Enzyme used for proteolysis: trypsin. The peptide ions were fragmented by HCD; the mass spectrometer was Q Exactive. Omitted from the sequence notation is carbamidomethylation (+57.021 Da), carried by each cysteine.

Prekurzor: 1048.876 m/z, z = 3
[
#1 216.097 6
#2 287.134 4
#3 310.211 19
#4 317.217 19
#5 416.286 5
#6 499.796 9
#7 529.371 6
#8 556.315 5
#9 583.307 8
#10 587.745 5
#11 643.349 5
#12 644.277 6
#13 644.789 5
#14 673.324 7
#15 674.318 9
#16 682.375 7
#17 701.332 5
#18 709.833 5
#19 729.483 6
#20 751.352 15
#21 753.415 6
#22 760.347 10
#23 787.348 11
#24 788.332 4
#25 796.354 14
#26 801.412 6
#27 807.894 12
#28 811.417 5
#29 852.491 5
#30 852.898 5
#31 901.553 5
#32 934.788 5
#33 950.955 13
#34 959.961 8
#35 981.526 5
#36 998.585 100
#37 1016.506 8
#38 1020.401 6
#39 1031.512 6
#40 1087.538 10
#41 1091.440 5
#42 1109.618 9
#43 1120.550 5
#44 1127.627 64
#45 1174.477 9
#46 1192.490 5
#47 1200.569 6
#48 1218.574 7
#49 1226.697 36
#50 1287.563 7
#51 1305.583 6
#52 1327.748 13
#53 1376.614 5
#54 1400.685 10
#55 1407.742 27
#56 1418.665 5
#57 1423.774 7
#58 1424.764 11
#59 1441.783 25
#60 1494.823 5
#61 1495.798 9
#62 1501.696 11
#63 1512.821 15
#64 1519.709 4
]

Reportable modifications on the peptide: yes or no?
Nope.

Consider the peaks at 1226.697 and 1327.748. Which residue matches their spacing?
The gap comes to 101.051. The residue that fits is threonine (T), residue mass 101.048.

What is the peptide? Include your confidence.
LTLPMSGTGSAAMEATLANTVEPGDTVLVAVK [99%]

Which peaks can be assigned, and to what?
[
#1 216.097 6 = internal NT
#2 287.134 4 = internal ANT
#3 310.211 19 = b3-H2O
#4 317.217 19 = y3
#5 416.286 5 = y4
#6 499.796 9 = y10 2+
#7 529.371 6 = y5
#8 556.315 5 = b5
#9 583.307 8 = internal PGDTVL
#10 587.745 5 = ?
#11 643.349 5 = b6
#12 644.277 6 = ?
#13 644.789 5 = ?
#14 673.324 7 = ?
#15 674.318 9 = ?
#16 682.375 7 = ?
#17 701.332 5 = ?
#18 709.833 5 = ?
#19 729.483 6 = y7
#20 751.352 15 = ?
#21 753.415 6 = ?
#22 760.347 10 = ?
#23 787.348 11 = ?
#24 788.332 4 = ?
#25 796.354 14 = ?
#26 801.412 6 = b8
#27 807.894 12 = ?
#28 811.417 5 = ?
#29 852.491 5 = ?
#30 852.898 5 = ?
#31 901.553 5 = ?
#32 934.788 5 = ?
#33 950.955 13 = ?
#34 959.961 8 = ?
#35 981.526 5 = ?
#36 998.585 100 = y10
#37 1016.506 8 = b11
#38 1020.401 6 = ?
#39 1031.512 6 = ?
#40 1087.538 10 = b12
#41 1091.440 5 = ?
#42 1109.618 9 = y11-H2O
#43 1120.550 5 = ?
#44 1127.627 64 = y11
#45 1174.477 9 = ?
#46 1192.490 5 = ?
#47 1200.569 6 = b13-H2O
#48 1218.574 7 = b13
#49 1226.697 36 = y12
#50 1287.563 7 = ?
#51 1305.583 6 = ?
#52 1327.748 13 = y13
#53 1376.614 5 = ?
#54 1400.685 10 = y29-NH3 2+
#55 1407.742 27 = ?
#56 1418.665 5 = b15
#57 1423.774 7 = y14-H2O
#58 1424.764 11 = y14-NH3
#59 1441.783 25 = y14
#60 1494.823 5 = y15-H2O
#61 1495.798 9 = y15-NH3
#62 1501.696 11 = b16-H2O
#63 1512.821 15 = y15
#64 1519.709 4 = b16
]

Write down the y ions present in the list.
y3, y4, y5, y7, y10, y11, y12, y13, y14 and y15.

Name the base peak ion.
m/z 998.585, ion y10, the last 10 residues (PGDTVLVAVK), charge 1+.

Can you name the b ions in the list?
b5, b6, b8, b11, b12, b13, b15 and b16.